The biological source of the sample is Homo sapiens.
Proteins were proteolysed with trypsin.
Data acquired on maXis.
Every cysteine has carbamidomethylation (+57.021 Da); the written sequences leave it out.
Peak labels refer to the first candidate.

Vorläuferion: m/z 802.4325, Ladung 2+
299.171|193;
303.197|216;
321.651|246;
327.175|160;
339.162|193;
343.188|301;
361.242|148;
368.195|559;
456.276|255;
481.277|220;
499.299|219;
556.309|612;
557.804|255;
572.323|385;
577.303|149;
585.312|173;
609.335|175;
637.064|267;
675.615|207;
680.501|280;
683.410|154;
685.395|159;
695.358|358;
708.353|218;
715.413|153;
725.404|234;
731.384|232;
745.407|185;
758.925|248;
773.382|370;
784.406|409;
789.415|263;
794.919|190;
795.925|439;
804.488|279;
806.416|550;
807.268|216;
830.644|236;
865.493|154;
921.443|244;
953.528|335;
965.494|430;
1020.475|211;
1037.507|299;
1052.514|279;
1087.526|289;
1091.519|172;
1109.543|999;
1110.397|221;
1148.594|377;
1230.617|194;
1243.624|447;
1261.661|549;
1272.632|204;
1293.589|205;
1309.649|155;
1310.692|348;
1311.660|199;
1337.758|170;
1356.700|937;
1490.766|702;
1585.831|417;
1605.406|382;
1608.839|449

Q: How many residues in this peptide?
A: Number of residues: 13.

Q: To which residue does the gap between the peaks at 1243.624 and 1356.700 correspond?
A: Delta = 113.076; match: leucine or isoleucine (L/I) (residue mass 113.084).

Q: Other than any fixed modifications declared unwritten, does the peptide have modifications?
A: Nope.

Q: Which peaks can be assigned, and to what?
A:
y3: 361.242
b4: 456.276
b6: 683.410
y11 2+: 695.358
y6: 806.416
y7: 921.443
y9: 1148.594
b10: 1243.624
y10: 1261.661
b11: 1356.700
y12: 1490.766

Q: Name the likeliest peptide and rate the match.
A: LTQLNLDRCELTK
How sure: probable, 90%

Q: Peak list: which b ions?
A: b4, b6, b10 and b11.

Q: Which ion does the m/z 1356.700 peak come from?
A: The annotation at m/z 1356.700 is b11, which stands for the first 11 residues (LTQLNLDRCEL), charge 1+.